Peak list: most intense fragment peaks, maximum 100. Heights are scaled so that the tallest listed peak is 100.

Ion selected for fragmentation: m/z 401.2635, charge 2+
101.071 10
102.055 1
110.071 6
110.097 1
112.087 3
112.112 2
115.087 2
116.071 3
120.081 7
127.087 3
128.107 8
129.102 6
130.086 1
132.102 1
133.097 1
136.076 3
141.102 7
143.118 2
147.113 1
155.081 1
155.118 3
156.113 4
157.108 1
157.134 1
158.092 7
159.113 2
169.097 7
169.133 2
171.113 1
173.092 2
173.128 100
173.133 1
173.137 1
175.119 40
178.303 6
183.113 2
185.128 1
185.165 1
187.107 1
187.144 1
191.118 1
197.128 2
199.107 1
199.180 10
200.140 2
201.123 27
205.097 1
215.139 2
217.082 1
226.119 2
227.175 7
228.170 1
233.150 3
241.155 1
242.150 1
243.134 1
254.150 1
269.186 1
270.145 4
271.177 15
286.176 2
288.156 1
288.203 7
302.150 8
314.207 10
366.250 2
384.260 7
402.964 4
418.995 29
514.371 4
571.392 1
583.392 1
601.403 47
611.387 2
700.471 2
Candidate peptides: {"TVSILLR": 0.80, "ISSLLLR": 0.15}
More than one sequence is compatible with the scan.
Neutral mass: 800.512 Da
Ions assigned for the leading candidate: y1 = 175.119; y2 = 288.203; y4 = 514.371; y5 = 601.403; y6 = 700.471; b2 = 201.123; b3 = 288.156; y1-H2O = 157.108; y1-NH3 = 158.092; y2-NH3 = 271.177; y3-NH3 = 384.260; y5-H2O = 583.392; b2-H2O = 183.113; b3-H2O = 270.145; a2 = 173.128; internal VS-CO = 159.113; internal VS-H2O = 169.097; internal VS = 187.107; internal IL-CO = 199.180; internal IL = 227.175; internal SIL = 314.207; immonium R-NH3 = 112.087

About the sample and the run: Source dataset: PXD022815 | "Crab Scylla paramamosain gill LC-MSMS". This sample is of Scylla paramamosain origin. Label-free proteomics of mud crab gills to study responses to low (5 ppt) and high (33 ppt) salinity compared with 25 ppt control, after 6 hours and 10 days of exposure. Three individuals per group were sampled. The proteins had been digested by trypsin. Fragmentation was carried out by HCD, with Orbitrap Fusion Lumos as the instrument.